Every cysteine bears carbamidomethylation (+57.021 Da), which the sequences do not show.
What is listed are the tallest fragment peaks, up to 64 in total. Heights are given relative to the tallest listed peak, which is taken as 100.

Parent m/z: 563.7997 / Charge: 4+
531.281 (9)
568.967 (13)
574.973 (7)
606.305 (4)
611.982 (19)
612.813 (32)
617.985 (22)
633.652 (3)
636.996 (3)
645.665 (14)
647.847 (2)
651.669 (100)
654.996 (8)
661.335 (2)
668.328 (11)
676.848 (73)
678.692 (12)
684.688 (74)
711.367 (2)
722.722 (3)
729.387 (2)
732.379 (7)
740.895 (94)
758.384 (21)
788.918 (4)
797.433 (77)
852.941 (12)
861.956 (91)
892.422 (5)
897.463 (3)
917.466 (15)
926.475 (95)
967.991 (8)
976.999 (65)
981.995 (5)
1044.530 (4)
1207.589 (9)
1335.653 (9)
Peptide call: SLVTEELKQYFRPEFLN[Ammonia-loss]R (prob. 0.70); else something unlisted (prob. 0.30)
Measured neutral mass: 2251.170 Da
What each peak is: {"531.281": "y8++", "574.973": "y13+++", "612.813": "y9++", "617.985": "y14+++", "651.669": "y15+++", "661.335": "y5", "668.328": "y10-NH3++", "676.848": "y10++", "684.688": "y16+++", "732.379": "y11-NH3++", "740.895": "y11++", "758.384": "y6", "788.918": "y12-NH3++", "797.433": "y12++", "852.941": "y13-H2O++", "861.956": "y13++", "897.463": "y7-NH3", "917.466": "y14-H2O++", "926.475": "y14++", "967.991": "y15-H2O++", "976.999": "y15++", "1044.530": "y8-NH3", "1207.589": "y9-NH3", "1335.653": "y10-NH3"}

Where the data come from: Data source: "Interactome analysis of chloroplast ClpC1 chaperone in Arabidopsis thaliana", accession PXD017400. The sample was obtained from Arabidopsis thaliana. Digestion: trypsin. Spectrometer: Q Exactive.